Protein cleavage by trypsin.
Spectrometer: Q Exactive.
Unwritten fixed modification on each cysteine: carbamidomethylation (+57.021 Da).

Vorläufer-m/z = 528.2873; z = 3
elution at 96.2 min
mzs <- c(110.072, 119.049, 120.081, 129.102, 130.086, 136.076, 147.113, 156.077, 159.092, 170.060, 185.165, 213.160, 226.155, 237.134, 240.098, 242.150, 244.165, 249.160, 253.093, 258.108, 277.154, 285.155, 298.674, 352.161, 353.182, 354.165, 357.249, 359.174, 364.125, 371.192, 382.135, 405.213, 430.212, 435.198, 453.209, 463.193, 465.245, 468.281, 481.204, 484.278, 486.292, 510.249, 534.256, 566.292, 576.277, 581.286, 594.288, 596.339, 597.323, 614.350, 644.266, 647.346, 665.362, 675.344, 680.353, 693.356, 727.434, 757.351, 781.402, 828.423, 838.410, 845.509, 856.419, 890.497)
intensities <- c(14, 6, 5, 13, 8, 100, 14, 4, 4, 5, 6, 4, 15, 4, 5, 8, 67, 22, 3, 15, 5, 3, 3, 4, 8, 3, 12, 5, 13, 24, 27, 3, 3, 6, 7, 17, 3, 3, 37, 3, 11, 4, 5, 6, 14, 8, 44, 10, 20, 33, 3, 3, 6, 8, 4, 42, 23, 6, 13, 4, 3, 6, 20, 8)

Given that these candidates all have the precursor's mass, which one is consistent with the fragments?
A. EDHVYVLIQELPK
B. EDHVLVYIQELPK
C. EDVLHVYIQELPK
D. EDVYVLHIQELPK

B, which is EDHVLVYIQELPK. For the b and y ions, the match counts are 10 for A, 12 for B, 10 for C and 7 for D.

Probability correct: 99%
Identified fragments: {"110.072": "imm H", "129.102": "y1-H2O", "130.086": "y1-NH3", "136.076": "imm Y", "147.113": "y1", "185.165": "int(VL-CO)", "213.160": "int(VL)", "226.155": "y2-H2O", "237.134": "int(HV)", "240.098": "int(QE-H2O)", "242.150": "int(IQ)", "244.165": "y2", "249.160": "int(YI-CO)", "253.093": "int(DH)", "258.108": "int(QE)", "277.154": "int(YI)", "298.674": "y5-H2O++", "352.161": "int(DHV)", "353.182": "int(IQE-H2O)", "357.249": "y3", "364.125": "b3-H2O", "371.192": "int(IQE)", "382.135": "b3", "405.213": "int(YIQ)", "453.209": "a4", "463.193": "b4-H2O", "465.245": "int(DHVL)", "468.281": "y4-H2O", "481.204": "b4", "484.278": "int(IQEL)", "486.292": "y4", "534.256": "int(YIQE)", "566.292": "a5", "576.277": "b5-H2O", "594.288": "b5", "596.339": "y5-H2O", "597.323": "y5-NH3", "614.350": "y5", "665.362": "a6", "675.344": "b6-H2O", "693.356": "b6", "727.434": "y6", "828.423": "a7", "838.410": "b7-H2O", "856.419": "b7", "890.497": "y7"}